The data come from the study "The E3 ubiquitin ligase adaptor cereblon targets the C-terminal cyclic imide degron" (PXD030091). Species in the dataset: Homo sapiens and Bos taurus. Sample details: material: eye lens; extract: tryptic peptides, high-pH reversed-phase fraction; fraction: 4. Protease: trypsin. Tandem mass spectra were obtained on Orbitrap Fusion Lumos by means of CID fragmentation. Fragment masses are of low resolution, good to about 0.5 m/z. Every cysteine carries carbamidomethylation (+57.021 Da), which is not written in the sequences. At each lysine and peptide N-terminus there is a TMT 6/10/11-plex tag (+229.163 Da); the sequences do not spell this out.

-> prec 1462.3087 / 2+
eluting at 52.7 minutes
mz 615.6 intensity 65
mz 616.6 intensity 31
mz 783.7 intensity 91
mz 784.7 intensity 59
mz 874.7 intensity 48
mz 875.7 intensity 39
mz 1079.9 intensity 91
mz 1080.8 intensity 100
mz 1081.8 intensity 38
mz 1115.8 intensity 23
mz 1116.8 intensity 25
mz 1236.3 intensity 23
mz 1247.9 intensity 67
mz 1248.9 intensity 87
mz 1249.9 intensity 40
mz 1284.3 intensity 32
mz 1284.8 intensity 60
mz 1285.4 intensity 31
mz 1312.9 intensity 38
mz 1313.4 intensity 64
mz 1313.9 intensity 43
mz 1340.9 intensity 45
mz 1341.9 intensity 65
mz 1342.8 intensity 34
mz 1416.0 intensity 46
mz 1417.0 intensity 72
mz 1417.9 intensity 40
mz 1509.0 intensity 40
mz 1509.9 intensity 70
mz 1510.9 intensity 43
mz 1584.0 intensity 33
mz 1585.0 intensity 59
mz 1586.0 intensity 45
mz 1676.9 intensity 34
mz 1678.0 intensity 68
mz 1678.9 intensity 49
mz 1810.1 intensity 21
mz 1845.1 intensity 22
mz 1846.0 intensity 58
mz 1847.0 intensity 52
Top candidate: AGPPPGPAPGSGPAPAPAPAPAQPAPAAK
Match confidence: 90%
Modified residues: only the fixed ones | Formula: C128[13C]8H213N33[15N]2O36 | Precursor mass error: -3.2 ppm | Bonds covered: 8 of 28 | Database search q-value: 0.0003 | Protein: Beta-crystallin B1 (CRYBB1, P07318) | Measured neutral mass: 2922.603 Da
Assignments:
615.6 y_4
783.7 y_6 +PA
1079.9 y_9 +PAQ
1247.9 y_11 +PA
1416.0 y_13 +PA
1584.0 y_15 +PA
874.7 b_8
1115.8 b_11 +PGS
1340.9 b_14 +GPA
1509.0 b_16 +PA
1676.9 b_18 +PA
1845.1 b_20 +PA
616.6 y_4 M+1
784.7 y_6 M+1